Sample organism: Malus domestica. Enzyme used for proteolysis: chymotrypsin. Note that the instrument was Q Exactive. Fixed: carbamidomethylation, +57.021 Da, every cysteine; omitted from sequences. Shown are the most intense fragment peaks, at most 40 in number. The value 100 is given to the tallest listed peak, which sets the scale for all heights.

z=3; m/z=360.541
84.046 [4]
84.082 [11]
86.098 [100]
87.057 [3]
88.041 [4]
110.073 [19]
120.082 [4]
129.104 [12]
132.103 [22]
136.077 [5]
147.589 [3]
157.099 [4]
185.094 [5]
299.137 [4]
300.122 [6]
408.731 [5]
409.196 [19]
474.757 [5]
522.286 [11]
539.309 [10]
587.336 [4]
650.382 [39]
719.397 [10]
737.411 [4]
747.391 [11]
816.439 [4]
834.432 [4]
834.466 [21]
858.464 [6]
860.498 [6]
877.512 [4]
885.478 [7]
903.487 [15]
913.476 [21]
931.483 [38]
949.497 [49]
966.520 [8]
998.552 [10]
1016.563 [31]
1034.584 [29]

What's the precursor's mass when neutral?
The m/z less the proton mass (1.00728), all multiplied by 3, is 1078.601 Da.

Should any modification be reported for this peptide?
None to report.

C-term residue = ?
Leucine or isoleucine, written L/I.

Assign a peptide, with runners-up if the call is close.
HRDLKPSNL
Certainty: 95%

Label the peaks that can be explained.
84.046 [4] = ?
84.082 [11] = imm K-NH3
86.098 [100] = imm L/I
87.057 [3] = imm N
88.041 [4] = imm D
110.073 [19] = imm H
120.082 [4] = ?
129.104 [12] = ?
132.103 [22] = y1
136.077 [5] = ?
147.589 [3] = b2²⁺
157.099 [4] = PS-CO internal
185.094 [5] = PS internal
299.137 [4] = PSN internal
300.122 [6] = ?
408.731 [5] = b7-H2O²⁺
409.196 [19] = b3
474.757 [5] = b8²⁺
522.286 [11] = b4
539.309 [10] = ?
587.336 [4] = ?
650.382 [39] = b5
719.397 [10] = ?
737.411 [4] = ?
747.391 [11] = ?
816.439 [4] = ?
834.432 [4] = ?
834.466 [21] = b7
858.464 [6] = ?
860.498 [6] = ?
877.512 [4] = ?
885.478 [7] = ?
903.487 [15] = ?
913.476 [21] = ?
931.483 [38] = b8-NH3
949.497 [49] = ?
966.520 [8] = ?
998.552 [10] = ?
1016.563 [31] = ?
1034.584 [29] = ?